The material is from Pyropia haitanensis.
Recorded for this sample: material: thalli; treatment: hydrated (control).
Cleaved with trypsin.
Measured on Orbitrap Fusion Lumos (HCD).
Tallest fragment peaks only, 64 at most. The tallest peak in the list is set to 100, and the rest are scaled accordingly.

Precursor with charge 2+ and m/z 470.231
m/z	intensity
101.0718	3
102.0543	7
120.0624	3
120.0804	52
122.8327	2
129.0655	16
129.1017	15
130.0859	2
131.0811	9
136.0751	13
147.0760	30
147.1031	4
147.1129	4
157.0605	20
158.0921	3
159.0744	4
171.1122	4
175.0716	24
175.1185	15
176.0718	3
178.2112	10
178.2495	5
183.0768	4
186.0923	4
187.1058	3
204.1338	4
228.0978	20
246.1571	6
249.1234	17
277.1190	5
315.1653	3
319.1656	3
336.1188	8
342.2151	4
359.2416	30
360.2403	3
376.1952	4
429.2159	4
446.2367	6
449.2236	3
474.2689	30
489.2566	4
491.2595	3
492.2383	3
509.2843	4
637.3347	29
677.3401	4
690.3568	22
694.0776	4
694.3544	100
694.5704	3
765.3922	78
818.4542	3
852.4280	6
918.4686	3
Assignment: SSAGYDLAR
Probability: 0.99
Chemical formula: C39H62N12O15
Calculated mass: 938.4458 Da
Intensity explained: 64%
Backbone bonds with an ion: 8 of 8
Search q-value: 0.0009
Protein: Uncharacterized protein (I4F81_003334, A0ACC3BRW8)
Protein positions: 800-808
Stretches of unproven order: none
Annotation:
175.1185 y1
246.1571 y2
359.2416 y3
474.2689 y4
637.3347 y5
694.3544 y6
765.3922 y7
852.4280 y8
175.0716 b2
158.0921 y1-NH3
342.2151 y3-NH3
157.0605 b2-H2O
228.0978 b3-H2O
147.0760 a2
101.0718 int(AG-CO)
129.0655 int(AG)
336.1188 int(GYD)
136.0751 immonium Y